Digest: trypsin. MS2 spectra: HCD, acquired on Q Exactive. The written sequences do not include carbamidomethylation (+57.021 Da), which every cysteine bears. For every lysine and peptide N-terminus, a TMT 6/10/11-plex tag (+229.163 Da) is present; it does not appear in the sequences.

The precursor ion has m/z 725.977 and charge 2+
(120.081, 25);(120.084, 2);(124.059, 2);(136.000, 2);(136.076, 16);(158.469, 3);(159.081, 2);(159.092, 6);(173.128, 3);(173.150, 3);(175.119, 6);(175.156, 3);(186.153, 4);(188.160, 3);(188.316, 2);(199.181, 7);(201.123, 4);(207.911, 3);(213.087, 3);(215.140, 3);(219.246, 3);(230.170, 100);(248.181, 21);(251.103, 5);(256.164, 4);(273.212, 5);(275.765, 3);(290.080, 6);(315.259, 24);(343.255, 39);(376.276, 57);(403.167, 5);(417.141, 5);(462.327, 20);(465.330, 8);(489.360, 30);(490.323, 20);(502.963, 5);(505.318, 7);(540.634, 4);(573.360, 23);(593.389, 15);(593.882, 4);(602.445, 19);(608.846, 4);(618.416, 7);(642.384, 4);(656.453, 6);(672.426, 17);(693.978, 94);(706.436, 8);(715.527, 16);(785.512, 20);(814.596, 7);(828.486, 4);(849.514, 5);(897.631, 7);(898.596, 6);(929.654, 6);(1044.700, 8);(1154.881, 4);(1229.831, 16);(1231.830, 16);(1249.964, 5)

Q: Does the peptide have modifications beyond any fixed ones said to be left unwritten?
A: Yes. Mods: oxidation on M3.

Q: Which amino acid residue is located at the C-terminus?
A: K, lysine.

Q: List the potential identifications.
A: LFM[+15.9949]VLLLK (99%)

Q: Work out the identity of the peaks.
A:
230.17: cleaved tag
693.98: precursor-64(2+)
376.28: y1
343.26: b1
489.36: y2
120.08: imm(F)
315.26: a1
573.36: b3-64
490.32: b2
785.51: b5-64
462.33: a2
602.45: y3
672.43: b4-64
715.53: y4
1044.70: y7-64
814.60: y5
897.63: y6-64
898.60: b6-64
849.51: b5

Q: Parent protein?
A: Chloride intracellular channel protein 3 (CLIC3, O95833), residues 28 to 35.

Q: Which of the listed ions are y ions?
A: y1, y2, y3, y4 and y5.

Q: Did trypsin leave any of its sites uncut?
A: The peptide contains none.

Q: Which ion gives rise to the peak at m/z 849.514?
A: m/z: 849.514 | Ion: b5 | Description: the first 5 residues (LFMVL), charge 1+